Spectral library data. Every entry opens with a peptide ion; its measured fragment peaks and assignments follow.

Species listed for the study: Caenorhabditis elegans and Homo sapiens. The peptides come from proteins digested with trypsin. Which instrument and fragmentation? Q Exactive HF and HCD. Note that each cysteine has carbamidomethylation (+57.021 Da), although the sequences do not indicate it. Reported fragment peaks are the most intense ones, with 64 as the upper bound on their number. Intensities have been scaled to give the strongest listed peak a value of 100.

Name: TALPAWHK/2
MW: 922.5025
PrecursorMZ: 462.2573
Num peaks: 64
69.070 2
70.065 18 immonium P
72.081 42
73.047 6
74.060 7 a1
84.044 6
84.081 27 immonium K-NH3
86.096 100 immonium L/I
91.058 4
101.071 4
102.054 5
104.053 4
110.071 26 immonium H
120.080 8
129.102 20 y1-H2O
130.086 12 y1-NH3
136.075 7
141.102 2 internal PA-CO
145.097 37 a2
145.109 2
147.113 14 y1
149.045 5
155.118 14
156.077 5
159.092 3 immonium W
165.102 2
167.055 4
169.097 3 internal PA
173.092 59 b2
175.118 7
183.114 3
185.166 2
201.124 3
203.121 10
204.136 2
223.156 2
229.118 3
241.155 2
245.077 2
251.151 6
266.162 9 y2-H2O
284.171 12 y2
286.177 2 b3
292.104 4
296.152 2 internal WH-CO
303.650 4
324.144 5 internal WH
341.017 6
355.177 4 internal PAW
359.028 33
360.027 6
429.087 9
434.181 9
464.240 6
470.248 6 y3
492.233 7 internal PAWH
499.196 2
510.246 3
541.290 4 y4
565.310 4
620.332 2
638.339 21 y5
675.365 2
694.357 5
Confidence: 99%

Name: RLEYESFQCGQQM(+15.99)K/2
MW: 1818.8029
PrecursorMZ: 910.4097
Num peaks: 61
126.788 7
129.102 29 y1-H2O
130.086 8 y1-NH3
136.076 6 immonium Y
147.112 12 y1
160.388 6
173.129 19
175.119 18
183.076 9
194.392 7
197.090 10
200.102 8
201.123 38
201.657 7
209.999 7
210.854 6
230.149 14 y2-CH4SO
243.095 79
271.139 9
294.146 18 y2
297.155 14
303.631 30
303.674 15
330.126 100
340.104 8
341.182 14
342.178 15
368.193 15
399.234 19 b3
404.191 9
405.179 8 y3-NH3
425.199 7
441.774 6
443.210 66
474.171 9
543.290 11 y5-CH4SO
600.577 7
607.288 8 y5
611.351 63
678.361 8
691.340 20 b5
703.312 10
778.364 9 b6
797.449 9
861.409 10
869.904 22
870.391 15
878.409 98 parent-CH4SO++
897.442 9 a7
902.404 8
925.442 14 b7
965.539 34
1025.522 12
1053.502 29 b8
1213.538 10 b9
1370.605 8 a11
1377.735 69
1398.620 24 b11
1498.706 10
1526.665 9 b12
1867.023 8
Confidence: 99%